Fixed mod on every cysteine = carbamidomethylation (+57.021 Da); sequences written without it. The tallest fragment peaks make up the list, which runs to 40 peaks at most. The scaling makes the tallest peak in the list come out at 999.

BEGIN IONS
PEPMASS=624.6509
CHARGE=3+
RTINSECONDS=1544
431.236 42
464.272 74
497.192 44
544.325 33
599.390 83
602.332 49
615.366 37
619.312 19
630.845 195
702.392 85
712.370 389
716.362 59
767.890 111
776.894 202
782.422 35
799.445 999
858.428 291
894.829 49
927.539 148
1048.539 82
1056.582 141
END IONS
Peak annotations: 431.236 -> y3 +QQR, 544.325 -> y4 +I, 615.366 -> y5 +A, 702.392 -> y6 +S, 799.445 -> y7 +P, 927.539 -> y8 +K, 464.272 -> y8²⁺, 1056.582 -> y9 +E, 602.332 -> y10²⁺ +F, 630.845 -> y11²⁺ +G, 712.370 -> y12²⁺ +Y, 776.894 -> y13²⁺ +E, 858.428 -> y14²⁺ +Y, 782.422 -> y7-NH3, 767.890 -> y13-H2O²⁺
Match: GVYEYGFEKPSAIQQR (near certain)
Explained intensity: 89%
Residues the ladder does not order: G1-V2, Q14-R16

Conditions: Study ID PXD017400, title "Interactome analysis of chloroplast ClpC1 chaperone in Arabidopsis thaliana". The sample was prepared from Arabidopsis thaliana. The sample: material: rosette leaf, StrepTactin affinity eluate. Proteolytic enzyme: trypsin. Tandem mass spectra were obtained on Q Exactive.